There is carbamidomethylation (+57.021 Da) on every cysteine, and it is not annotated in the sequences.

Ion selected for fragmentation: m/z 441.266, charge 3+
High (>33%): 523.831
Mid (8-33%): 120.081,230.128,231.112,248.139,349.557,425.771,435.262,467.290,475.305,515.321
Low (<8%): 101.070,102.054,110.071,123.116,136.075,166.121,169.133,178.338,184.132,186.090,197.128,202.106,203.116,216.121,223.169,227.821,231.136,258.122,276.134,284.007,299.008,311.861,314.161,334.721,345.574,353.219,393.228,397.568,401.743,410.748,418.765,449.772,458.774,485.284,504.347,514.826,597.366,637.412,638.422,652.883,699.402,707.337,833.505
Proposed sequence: QFPVGRVHRLL
Confidence in the match: 99%
Other contenders: none close
Cleavages seen: 5 of 10
Neutral mass: 1320.776 Da
Residues the ladder does not order: G5-R6, V7-L11
Annotated peaks: {"a1": 101.07, "Imm-H": 110.07, "Imm-F": 120.08, "PV-CO internal": 169.13, "PV internal": 197.13, "a2": 248.14, "b2-H2O": 258.12, "b2": 276.13, "y9^3": 349.56, "y7^2": 425.77, "prec-H2O^3": 435.26, "y8^2": 475.31, "y9-NH3^2": 515.32, "y9^2": 523.83, "y10^2": 597.37, "y5": 637.41, "y7-NH3": 833.51}

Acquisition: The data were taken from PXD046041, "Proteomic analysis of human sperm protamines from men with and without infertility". Sampled organism(s): Homo sapiens. The sample: material: sperm; extract: acid-extracted protamines, gel bands of protamine 1 and 2. Proteins were subjected to digestion with chymotrypsin. Measurements were performed with Orbitrap Fusion Lumos as the instrument.